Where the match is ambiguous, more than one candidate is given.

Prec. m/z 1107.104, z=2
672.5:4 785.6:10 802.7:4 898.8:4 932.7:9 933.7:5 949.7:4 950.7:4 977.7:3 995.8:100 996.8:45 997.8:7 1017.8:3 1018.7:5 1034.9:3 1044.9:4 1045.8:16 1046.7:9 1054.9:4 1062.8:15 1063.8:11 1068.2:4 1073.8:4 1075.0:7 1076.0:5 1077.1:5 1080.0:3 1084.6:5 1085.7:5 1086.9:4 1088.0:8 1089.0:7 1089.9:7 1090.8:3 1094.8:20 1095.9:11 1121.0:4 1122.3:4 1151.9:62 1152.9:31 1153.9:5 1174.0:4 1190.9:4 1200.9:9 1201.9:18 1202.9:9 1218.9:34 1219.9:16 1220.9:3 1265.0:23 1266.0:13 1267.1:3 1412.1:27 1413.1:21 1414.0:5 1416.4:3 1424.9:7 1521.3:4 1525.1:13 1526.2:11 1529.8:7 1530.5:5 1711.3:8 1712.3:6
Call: FNGLAWLFLGVPTSSSLLYK (90%)
Monoisotopic mass: 2212.1932 Da
Intensity explained: 80%
Backbone bonds with an ion: 8 of 19
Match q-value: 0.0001
Residues whose order the peaks leave open: F1-A5, T13-K20
Annotation:
b6-NH3: 672.5
b7-NH3: 785.6
b7: 802.7
y8: 898.8
b8-NH3: 932.7
b8-NH3 isotope: 933.7
b8: 949.7
y9-H2O: 977.7
y9: 995.8
y9 isotope: 996.8
a9: 1034.9
b9-H2O: 1044.9
b9-NH3: 1045.8
b9-NH3 isotope: 1046.7
b9: 1062.8
b9 isotope: 1063.8
y10: 1094.8
y10 isotope: 1095.9
y11: 1151.9
y11 isotope: 1152.9
a11: 1190.9
b11-H2O: 1200.9
b11-NH3: 1201.9
b11-NH3 isotope: 1202.9
b11: 1218.9
b11 isotope: 1219.9
y12: 1265.0
y12 isotope: 1266.0
y13: 1412.1
y13 isotope: 1413.1
y14: 1525.1
y14 isotope: 1526.2
y15: 1711.3
y15 isotope: 1712.3

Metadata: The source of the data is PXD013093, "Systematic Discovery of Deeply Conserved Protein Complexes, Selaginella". The sample originates from Selaginella moellendorffii. Recorded for this sample: run type: fraction series; material: green tissue; extract: native protein extract, size exclusion chromatography; fraction: SEC fraction 26. The peptides come from proteins digested with trypsin. The data come from Orbitrap Fusion Lumos. Fragment masses are of low resolution, good to about 0.5 m/z.